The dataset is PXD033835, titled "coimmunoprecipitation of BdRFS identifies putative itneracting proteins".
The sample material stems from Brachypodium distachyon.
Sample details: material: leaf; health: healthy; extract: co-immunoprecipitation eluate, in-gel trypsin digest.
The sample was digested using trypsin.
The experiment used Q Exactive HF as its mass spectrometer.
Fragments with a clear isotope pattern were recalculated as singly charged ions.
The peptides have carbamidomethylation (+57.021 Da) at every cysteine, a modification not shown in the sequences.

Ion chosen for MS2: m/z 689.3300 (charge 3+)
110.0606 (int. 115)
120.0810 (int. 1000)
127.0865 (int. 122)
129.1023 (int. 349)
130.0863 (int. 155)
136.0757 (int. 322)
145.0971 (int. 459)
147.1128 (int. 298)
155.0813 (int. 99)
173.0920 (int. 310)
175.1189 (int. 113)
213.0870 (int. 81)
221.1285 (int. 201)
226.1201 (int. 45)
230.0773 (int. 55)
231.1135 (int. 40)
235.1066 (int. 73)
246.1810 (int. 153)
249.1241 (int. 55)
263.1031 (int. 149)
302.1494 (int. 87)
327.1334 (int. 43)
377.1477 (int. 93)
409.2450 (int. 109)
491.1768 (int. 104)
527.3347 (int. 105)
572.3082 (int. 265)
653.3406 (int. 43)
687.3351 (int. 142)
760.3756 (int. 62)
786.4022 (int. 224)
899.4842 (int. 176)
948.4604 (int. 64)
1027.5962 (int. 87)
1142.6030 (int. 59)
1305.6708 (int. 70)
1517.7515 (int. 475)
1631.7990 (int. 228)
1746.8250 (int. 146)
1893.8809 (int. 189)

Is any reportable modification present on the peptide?
Yes. To be listed: deamidation on N13.

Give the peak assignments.
  120.0810 Imm-F
  1517.7515 y12
  145.0971 a2
  129.1023 y1-H2O
  136.0757 Imm-Y
  173.0920 b2
  147.1128 y1
  572.3082 y4
  1631.7990 y13
  786.4022 y6
  221.1285 internal TF-CO
  1893.8809 y15
  899.4842 y7
  130.0863 y1-NH3
  246.1810 y2
  263.1031 internal FD
  1746.8250 y14
  687.3351 y5
  409.2450 y3
  491.1768 internal PDYD
  155.0813 b2-H2O
  377.1477 internal FDN
  302.1494 b3-H2O
  213.0870 internal PD
  235.1066 internal FD-CO
  1305.6708 y10
  1142.6030 y9
  230.0773 internal DN
  249.1241 internal TF
  327.1334 internal YY
  653.3406 y10²⁺
  231.1135 internal TF-H2O

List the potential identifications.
{"ATFDNPDYDKLVN[+0.9840]YYVK": "firm, 99%"}

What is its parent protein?
Sedoheptulose-1,7-bisphosphatase, chloroplastic (LOC100828873, I1HTG2), residues 265 to 281.